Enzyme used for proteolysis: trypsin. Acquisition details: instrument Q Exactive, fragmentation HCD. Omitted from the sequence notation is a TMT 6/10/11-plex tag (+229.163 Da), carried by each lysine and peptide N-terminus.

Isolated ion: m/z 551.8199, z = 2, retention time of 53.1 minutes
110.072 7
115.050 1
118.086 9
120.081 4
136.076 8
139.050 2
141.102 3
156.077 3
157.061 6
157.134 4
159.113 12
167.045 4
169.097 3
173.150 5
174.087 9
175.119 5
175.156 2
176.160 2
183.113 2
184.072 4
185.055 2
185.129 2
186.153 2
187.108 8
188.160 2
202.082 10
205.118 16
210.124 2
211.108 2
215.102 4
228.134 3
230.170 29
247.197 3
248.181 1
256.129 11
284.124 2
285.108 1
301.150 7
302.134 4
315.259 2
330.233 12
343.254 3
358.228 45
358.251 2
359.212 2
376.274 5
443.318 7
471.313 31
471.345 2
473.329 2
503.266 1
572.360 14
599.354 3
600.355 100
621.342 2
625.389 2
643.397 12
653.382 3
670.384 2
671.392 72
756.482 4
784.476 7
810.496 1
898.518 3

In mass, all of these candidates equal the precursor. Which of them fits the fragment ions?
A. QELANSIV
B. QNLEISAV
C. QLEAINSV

Best fit: C
Matched b and y ions stand at 4 for A, 2 for B and 8 for C.

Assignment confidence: high
Fragment ions:
- b3, 600.36
- b4, 671.39
- b1, 358.23
- b2, 471.31
- whole tag, 230.17
- y2, 205.12
- a3, 572.36
- a4, 643.40
- a1, 330.23
- int(NS), 202.08
- y1, 118.09
- int(NS-CO), 174.09
- y2-H2O, 187.11
- a2, 443.32
- y3-H2O, 301.15
- b5, 784.48
- int(AI-CO), 157.13
- int(NS-H2O), 184.07
- a5, 756.48
- y3-NH3, 302.13
- b6, 898.52
- b4-H2O, 653.38
- int(IN), 228.13
- int(AI), 185.13